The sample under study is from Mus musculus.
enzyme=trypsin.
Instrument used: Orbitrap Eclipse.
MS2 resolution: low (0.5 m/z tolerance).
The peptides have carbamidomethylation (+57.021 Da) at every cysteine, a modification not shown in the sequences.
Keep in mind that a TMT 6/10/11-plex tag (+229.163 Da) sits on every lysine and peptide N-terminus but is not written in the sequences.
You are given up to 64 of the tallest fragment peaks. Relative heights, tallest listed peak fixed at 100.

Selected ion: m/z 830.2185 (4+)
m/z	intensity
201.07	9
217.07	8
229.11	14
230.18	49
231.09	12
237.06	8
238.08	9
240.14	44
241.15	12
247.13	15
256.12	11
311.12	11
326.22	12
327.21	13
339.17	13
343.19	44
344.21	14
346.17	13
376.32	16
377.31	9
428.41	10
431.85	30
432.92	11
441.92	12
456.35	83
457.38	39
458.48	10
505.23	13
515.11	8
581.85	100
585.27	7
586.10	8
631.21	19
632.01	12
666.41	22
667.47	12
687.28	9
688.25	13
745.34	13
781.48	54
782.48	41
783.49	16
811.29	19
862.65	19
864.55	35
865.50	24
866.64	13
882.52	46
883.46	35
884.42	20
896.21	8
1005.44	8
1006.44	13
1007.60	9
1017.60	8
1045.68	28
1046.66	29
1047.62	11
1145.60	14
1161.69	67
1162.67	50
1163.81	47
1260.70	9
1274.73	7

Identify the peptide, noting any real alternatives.
LLPLDTYVESPAAVMDLVPSDKEK
Confidence in the match: near certain, 99%
Also possible: none found

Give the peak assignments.
456.35 = b(2)+, 1161.69 = y(6)+, 781.48 = b(5)+, 1162.67 = y(6)+ isotope, 882.52 = b(6)+, 343.19 = b(1)+, 864.55 = b(6)-H2O+, 431.85 = y(3)++, 1046.66 = y(5)-H2O+, 1045.68 = b(7)+, 865.50 = b(6)-H2O+ isotope, 666.41 = b(4)+, 862.65 = y(3)+, 376.32 = y(1)+, 505.23 = y(2)+, 667.47 = b(4)+ isotope, 428.41 = a(2)+, 1260.70 = y(7)+, 1017.60 = a(7)+